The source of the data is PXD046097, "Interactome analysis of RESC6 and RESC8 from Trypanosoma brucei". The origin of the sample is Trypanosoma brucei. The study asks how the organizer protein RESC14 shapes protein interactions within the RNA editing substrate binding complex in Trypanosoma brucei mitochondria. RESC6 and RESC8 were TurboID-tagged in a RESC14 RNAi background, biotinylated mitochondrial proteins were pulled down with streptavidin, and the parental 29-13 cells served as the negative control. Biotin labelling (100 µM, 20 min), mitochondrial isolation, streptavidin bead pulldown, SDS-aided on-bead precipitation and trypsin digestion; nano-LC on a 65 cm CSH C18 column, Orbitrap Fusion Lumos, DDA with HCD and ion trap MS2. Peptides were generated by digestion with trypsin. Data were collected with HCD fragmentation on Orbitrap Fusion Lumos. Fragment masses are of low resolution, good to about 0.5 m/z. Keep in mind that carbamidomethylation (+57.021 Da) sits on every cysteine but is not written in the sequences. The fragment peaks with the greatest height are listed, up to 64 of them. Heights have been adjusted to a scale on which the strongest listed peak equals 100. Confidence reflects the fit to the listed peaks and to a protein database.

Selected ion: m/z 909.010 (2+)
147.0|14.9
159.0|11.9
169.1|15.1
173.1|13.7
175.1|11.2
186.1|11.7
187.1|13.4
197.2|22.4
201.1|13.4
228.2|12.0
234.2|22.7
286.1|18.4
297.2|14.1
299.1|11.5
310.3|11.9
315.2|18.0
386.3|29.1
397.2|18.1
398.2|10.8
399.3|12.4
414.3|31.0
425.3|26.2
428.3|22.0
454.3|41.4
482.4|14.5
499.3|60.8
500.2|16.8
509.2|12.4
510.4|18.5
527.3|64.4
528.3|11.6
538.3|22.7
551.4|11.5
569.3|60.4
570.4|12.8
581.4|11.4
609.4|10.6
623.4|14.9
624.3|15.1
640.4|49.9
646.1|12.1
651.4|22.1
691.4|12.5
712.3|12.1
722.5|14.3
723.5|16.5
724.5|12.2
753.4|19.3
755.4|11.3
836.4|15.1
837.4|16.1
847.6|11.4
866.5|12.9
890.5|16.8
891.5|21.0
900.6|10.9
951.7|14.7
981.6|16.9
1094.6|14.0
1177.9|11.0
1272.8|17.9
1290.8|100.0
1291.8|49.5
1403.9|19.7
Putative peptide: KGEVLPVIDLLAN(+0.98)GYSK, probability 0.95
Elemental formula: C83H137N19O26
Calculated mass: 1815.9982 Da
Explained intensity: 62%
Bonds covered: 14 of 16
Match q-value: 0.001
Protein: Large ribosomal subunit protein uL15 (RPL27A, O15883)
Neutral mass: 1816.005 Da
Peak labels: y1+ 147.0; y2+ 234.2; y4+ 454.3; y5+ 569.3; y6+ 640.4; y7+ 753.4; y8+ 866.5; y9+ 981.6; y10+ 1094.6; y12+ 1290.8; y12++ 646.1; y13+ 1403.9; b2+ 186.1; b3+ 315.2; b4+ 414.3; b5+ 527.3; b6+ 624.3; b7+ 723.5; b9+ 951.7; b11+ 1177.9; y12-H2O+ 1272.8; b2-NH3+ 169.1; b3-H2O+ 297.2; b5-NH3+ 510.4; a4+ 386.3; a5+ 499.3; y3+ or b4-NH3+ 397.2; b5+ iso1 528.3; y5+ iso1 570.4; y12+ iso1 1291.8